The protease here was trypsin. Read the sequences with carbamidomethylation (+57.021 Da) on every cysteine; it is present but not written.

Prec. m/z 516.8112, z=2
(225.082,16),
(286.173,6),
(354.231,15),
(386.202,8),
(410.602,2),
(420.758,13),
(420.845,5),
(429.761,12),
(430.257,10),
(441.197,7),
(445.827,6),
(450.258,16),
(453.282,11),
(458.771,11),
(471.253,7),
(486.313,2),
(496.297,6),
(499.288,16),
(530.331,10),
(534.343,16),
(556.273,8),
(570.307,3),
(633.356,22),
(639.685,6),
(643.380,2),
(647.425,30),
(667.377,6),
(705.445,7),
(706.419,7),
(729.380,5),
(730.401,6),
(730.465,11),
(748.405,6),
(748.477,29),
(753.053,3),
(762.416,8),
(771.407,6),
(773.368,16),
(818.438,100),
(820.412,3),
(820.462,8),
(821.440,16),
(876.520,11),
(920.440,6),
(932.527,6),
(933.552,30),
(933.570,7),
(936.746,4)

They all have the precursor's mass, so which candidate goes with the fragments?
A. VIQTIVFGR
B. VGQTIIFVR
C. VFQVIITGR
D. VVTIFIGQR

The answer is B.

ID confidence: almost certain, 99%
Fragment matches: 386.202 (b4), 429.761 (y7-18(2+)), 430.257 (y7-17(2+)), 458.771 (y8-17(2+)), 499.288 (b5), 534.343 (y4), 647.425 (y5), 730.465 (y6-18), 748.477 (y6), 876.520 (y7), 933.552 (y8)